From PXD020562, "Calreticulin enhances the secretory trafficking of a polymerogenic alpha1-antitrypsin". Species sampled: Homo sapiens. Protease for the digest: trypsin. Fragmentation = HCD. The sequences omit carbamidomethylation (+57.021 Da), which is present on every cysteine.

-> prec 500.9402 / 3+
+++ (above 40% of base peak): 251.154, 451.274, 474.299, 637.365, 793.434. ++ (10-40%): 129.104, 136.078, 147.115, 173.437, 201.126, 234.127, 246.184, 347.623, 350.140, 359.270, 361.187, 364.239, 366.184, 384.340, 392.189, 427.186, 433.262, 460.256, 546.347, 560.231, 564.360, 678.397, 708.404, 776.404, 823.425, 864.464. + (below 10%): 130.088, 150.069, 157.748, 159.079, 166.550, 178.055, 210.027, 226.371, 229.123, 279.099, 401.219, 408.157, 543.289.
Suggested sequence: LHLSLNDAYDLVK
Estimated confidence: 0.99
Mods: none; Mass error: +0.3 ppm; Intensity explained: 76%; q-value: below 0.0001; From protein: Dual specificity protein phosphatase 9 (DUSP9, Q99956)
Peaks accounted for: 147.12 is y1 | 246.18 is y2 | 359.27 is y3 | 474.30 is y4 | 637.37 is y5 | 708.40 is y6 | 823.43 is y7 | 251.15 is b2 | 364.24 is b3 | 451.27 is b4 | 564.36 is b5 | 678.40 is b6 | 793.43 is b7 | 864.46 is b8 | 129.10 is y1-H2O | 130.09 is y1-NH3 | 433.26 is b4-H2O | 546.35 is b5-H2O | 776.40 is b7-NH3 | 201.13 is LS internal | 229.12 is DL internal | 279.10 is YD internal | 350.14 is DAY internal | 392.19 is YDL internal | 136.08 is Imm-Y